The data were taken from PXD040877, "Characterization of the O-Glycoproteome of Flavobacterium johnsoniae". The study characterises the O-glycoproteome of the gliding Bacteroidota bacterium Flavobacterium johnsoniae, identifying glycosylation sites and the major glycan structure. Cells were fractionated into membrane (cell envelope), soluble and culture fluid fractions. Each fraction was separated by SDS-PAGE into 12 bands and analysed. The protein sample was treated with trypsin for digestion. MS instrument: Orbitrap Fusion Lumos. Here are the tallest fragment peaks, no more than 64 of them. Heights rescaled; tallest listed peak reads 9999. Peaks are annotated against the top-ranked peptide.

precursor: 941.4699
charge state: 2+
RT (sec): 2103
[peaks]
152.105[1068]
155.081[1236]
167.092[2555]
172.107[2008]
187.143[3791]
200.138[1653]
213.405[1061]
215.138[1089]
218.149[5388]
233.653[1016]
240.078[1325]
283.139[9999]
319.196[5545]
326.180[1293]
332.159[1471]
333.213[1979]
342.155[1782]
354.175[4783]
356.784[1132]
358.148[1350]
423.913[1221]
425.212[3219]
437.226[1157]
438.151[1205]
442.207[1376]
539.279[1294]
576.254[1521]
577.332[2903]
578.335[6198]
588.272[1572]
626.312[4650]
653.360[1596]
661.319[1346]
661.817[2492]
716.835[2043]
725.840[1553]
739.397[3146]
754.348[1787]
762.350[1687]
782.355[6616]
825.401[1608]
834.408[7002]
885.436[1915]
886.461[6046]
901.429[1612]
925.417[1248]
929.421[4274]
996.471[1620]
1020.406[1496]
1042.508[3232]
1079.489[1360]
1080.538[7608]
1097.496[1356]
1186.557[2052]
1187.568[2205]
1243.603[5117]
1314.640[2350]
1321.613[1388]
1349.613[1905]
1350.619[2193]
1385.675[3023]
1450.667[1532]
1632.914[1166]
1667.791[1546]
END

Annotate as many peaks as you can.
* 187.14 = a2
* 200.14 = y2-H2O
* 215.14 = b2
* 218.15 = y2
* 283.14 = internal PGQ
* 319.20 = y3
* 354.18 = internal PGQA
* 425.21 = internal PGQAA
* 539.28 = y5
* 576.25 = internal AYH[Carbamidomethyl]F
* 588.27 = internal PGQAAY
* 626.31 = y6
* 739.40 = y7
* 825.40 = y15-H2O++
* 834.41 = y15++
* 886.46 = y8
* 1080.54 = y9
* 1243.60 = y10
* 1314.64 = y11
* 1385.68 = y12

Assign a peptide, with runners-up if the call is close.
LTPGQAAYH[Carbamidomethyl]FISGYTAK
Conf.: very likely, 90%

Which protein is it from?
Phosphoenolpyruvate carboxykinase (ATP) (pckA, A5FK68), residues 364 to 380.

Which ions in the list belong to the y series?
y2, y3, y5, y6, y7, y8, y9, y10, y11, y12 and y15.

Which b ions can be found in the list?
b2.